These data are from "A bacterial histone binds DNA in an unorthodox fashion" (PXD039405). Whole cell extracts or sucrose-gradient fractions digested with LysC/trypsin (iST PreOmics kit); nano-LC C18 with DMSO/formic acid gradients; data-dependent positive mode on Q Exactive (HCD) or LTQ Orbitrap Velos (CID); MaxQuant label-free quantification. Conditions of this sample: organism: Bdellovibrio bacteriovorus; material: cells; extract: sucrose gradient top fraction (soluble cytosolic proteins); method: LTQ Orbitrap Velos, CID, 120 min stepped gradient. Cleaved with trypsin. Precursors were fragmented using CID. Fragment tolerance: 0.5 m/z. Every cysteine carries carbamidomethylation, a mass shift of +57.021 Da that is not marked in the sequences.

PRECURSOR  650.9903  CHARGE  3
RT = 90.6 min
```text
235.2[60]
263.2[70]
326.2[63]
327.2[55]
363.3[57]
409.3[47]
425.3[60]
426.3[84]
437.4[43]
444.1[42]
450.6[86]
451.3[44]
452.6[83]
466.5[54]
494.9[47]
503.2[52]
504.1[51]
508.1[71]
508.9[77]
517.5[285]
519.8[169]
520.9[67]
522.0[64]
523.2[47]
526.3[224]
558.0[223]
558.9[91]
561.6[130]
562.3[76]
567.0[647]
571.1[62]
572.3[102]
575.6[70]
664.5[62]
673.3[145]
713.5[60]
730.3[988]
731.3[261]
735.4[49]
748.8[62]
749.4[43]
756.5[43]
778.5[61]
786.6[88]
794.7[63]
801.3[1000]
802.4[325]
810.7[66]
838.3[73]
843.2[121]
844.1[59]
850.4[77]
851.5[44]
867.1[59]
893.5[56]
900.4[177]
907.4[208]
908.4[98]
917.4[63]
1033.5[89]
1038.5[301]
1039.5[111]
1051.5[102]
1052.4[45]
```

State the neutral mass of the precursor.
Mass (neutral) 1949.949 Da, computed as (m/z − 1.00728) × 3.

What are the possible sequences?
VTHVNLNDGTVAGFYSEK
Est. probability: 99%

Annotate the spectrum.
363.3,y3
673.3,y5
730.3,y6
801.3,y7
900.4,y8
450.6,y8(2+)
437.4,b4
664.5,b6
778.5,b7
893.5,b8
1051.5,b10
713.5,b14(2+)
1033.5,b10-H2O
517.5,b10-H2O(2+)
567.0,b11-H2O(2+)
409.3,a4
526.3,y4 or b10(2+)
731.3,y6 isotope
802.4,y7 isotope
1052.4,b10 isotope

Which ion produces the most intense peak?
m/z 801.3 is due to y7, that is, the last 7 residues (AGFYSEK), charge 1+.

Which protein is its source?
Carbamoyl phosphate synthase small chain (carA, Q6MPJ7, Bdellovibrio bacteriovorus), residues 306 to 323.